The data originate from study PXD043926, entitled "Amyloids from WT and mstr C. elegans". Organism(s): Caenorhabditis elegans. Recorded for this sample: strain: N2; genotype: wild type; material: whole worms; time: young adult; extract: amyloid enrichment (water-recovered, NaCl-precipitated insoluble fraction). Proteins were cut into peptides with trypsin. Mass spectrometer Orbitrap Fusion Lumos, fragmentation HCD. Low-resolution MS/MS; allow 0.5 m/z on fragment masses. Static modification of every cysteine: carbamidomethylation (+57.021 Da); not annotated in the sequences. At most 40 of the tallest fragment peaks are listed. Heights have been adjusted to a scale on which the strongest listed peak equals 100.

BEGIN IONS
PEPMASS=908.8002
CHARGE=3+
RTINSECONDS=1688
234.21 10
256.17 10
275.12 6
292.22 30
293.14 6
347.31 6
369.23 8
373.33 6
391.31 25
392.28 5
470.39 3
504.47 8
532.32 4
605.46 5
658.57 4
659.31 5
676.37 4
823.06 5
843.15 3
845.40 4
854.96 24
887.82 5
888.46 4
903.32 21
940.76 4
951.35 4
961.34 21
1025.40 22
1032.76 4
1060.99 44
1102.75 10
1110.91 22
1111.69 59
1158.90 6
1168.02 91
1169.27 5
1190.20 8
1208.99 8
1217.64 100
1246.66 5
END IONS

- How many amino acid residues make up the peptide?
  Residues: 24.

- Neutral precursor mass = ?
  Result 2723.379 Da; calc: (m/z − 1.00728) × 3.

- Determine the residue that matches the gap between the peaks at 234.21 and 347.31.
  The peaks are 113.10 apart, matching leucine or isoleucine (L/I) with residue mass 113.08.

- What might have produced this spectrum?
  YKVLTAQFEQAEERADIAENALSK
Certainty: secure, 99%

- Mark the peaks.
  y(2) at 234.21, b(2)-NH3 at 275.12, b(2) at 292.22, y(3) at 347.31, b(3)-H2O at 373.33, b(3) at 391.31, b(3) M+1 at 392.28, b(4) at 504.47, y(5) at 532.32, b(5) at 605.46, b(6) at 676.37, y(15) 2+ at 823.06, y(8) at 845.40, b(16) 2+ at 940.76, y(17) 2+ at 961.34, y(18) 2+ at 1025.40, b(18) 2+ at 1032.76, y(19) 2+ at 1060.99, y(20) 2+ at 1110.91, y(21) 2+ at 1168.02

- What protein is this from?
  Myosin-3 (myo-3, P12844), residues 1909 to 1932.